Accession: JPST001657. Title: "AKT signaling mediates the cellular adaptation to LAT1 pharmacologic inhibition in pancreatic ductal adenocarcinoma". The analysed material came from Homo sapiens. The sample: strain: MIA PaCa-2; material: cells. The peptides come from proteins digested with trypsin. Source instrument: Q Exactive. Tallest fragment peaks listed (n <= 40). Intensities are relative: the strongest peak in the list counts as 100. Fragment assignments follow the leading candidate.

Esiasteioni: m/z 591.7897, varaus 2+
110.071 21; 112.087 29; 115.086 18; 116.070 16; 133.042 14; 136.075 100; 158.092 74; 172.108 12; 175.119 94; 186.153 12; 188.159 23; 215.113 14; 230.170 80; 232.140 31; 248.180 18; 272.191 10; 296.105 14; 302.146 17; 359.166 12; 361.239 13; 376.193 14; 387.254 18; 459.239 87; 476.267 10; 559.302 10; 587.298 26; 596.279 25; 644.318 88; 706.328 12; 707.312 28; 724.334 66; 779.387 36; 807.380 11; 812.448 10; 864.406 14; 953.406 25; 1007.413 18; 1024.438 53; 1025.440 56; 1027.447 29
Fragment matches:
ion	m/z
y1+	175.119
y2+	232.140
y4+	376.193
y6+	596.279
y7+	724.334
b3+	459.239
b4+	587.298
b5+	644.318
b6+	807.380
b7+	864.406
y1-NH3+	158.092
y2-NH3+	215.113
y3-NH3+	302.146
y4-NH3+	359.166
y7-H2O+	706.328
y7-NH3+	707.312
a4+	559.302
a6+	779.387
immonium R-NH3	112.087
immonium Y	136.075
intact tag	230.170
Top candidate: [TMT6plex]-GGDQGYGSGR (very high)
Modifications: a TMT 6/10/11-plex tag on the N-terminus
Elemental formula: C45[13C]4H76N15[15N]O18
Intensity explained: 69%
Cleavages seen: 7 of 9
Source protein: RNA-binding protein 3 (RBM3, P98179)
Protein positions: 107-116
Organism: Homo sapiens
Neutral mass: 1181.565 Da
Termini: one end was not made by the enzyme
Residues whose order the peaks leave open: G1-D3